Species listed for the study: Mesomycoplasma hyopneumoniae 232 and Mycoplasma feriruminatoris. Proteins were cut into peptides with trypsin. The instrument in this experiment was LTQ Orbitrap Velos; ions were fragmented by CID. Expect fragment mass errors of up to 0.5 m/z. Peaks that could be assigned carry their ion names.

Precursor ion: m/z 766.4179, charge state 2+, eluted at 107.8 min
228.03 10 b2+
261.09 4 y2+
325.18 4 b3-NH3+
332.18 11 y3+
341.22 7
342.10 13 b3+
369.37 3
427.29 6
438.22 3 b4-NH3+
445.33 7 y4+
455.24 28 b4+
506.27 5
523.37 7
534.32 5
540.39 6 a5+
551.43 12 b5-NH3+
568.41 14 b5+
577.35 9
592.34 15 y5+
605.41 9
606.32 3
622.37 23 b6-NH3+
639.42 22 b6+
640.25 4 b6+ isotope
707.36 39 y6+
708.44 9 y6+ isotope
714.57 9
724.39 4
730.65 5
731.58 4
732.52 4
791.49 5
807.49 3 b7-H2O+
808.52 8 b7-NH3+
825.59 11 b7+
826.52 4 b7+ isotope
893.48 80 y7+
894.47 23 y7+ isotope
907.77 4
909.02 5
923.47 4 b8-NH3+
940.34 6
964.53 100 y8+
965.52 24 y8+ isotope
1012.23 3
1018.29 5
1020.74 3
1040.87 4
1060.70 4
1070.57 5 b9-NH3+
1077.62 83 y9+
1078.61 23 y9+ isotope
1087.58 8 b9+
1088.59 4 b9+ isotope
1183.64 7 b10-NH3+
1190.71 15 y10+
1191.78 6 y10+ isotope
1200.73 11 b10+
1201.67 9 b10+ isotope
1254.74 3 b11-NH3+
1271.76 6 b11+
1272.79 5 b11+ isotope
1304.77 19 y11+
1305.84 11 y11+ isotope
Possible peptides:
  NLNILAWDFIANK, 99%
Modifications: none
Error: +1.2 ppm
Intensity explained: 86%
Cleavages seen: 10 of 12
Observed mass: 1530.821 Da